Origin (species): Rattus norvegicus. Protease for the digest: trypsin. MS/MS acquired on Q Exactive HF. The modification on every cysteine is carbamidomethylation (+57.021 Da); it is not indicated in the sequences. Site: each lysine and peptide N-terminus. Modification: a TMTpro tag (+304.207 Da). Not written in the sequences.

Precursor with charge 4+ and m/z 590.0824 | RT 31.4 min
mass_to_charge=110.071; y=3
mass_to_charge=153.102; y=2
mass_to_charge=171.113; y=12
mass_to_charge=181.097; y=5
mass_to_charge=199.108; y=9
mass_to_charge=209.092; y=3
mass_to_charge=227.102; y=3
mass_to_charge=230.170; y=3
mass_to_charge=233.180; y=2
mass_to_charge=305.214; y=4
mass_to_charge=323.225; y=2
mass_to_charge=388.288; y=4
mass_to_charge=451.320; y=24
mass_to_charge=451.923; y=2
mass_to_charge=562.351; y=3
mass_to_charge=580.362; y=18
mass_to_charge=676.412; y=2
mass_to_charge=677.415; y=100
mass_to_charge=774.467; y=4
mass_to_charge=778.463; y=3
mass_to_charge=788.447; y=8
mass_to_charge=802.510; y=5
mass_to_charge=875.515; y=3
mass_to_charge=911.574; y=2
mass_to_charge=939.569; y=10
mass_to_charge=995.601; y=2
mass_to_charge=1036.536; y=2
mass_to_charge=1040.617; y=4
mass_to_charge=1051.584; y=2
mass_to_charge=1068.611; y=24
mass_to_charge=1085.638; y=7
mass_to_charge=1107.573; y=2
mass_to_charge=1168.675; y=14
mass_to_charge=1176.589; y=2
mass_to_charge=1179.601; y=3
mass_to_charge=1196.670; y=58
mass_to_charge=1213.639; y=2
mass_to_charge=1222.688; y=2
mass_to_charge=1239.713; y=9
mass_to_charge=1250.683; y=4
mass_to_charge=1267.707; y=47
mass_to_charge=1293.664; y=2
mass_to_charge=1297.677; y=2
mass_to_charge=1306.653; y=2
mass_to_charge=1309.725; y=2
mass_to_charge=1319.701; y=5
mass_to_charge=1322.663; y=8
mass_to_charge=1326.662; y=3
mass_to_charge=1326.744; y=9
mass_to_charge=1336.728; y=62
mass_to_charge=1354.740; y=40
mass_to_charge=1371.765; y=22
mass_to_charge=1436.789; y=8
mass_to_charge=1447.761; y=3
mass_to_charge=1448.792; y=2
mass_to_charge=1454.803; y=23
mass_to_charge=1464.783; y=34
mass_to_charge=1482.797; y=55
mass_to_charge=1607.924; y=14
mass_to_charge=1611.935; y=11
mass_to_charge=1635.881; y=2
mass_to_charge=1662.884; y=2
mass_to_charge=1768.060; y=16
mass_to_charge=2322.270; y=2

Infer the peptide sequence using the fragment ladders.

Precursor m/z 590.0824 at 4+ works out to 2356.300 Da neutral mass.

y ions in order from the C-terminus, measured from water plus a proton (19.018):
y1 451.320: +432.302 = K(+304.21)
y2 580.362: +129.042 = E
y3 677.415: +97.053 = P
y4 778.463: +101.048 = T
y5 875.515: +97.052 = P
Whole peptide (MH+) minus the last y ion: 1481.79 = an open gap

Start at 1.007 (a proton) and follow the b series from the N-terminus:
b? 802.510: +801.503 = an open gap
b? 939.569: +137.059 = H
b? 1068.611: +129.042 = E
b? 1196.670: +128.059 = Q
b? 1267.707: +71.037 = A
b? 1354.740: +87.033 = S
b? 1482.797: +128.057 = Q

Putting the steps together: (801.503 Da)HEQASQPTPEK. This is not a full sequence.

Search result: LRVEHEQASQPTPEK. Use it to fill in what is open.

- [TMTpro]-LRVE: calculated 801.503, observed 801.503
Whole peptide: calculated 2356.300 Da, measured 2356.300.

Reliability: 0.99
Peak identities: 451.320 y1, 580.362 y2, 677.415 y3, 778.463 y4, 875.515 y5, 802.510 b4, 939.569 b5, 1068.611 b6, 1196.670 b7, 1267.707 b8, 1354.740 b9, 1482.797 b10, 562.351 y2-H2O, 1051.584 b6-NH3, 1250.683 b8-NH3, 1336.728 b9-H2O, 1464.783 b10-H2O, 1662.884 b12-H2O, 911.574 a5, 1040.617 a6, 1168.675 a7, 1239.713 a8, 1326.744 a9, 1454.803 a10, 171.113 internal-PT-CO, 181.097 internal-PT-H2O, 199.108 internal-PT, 209.092 internal-PE-H2O, 227.102 internal-PE, 110.071 imm(H), 305.214 intact tag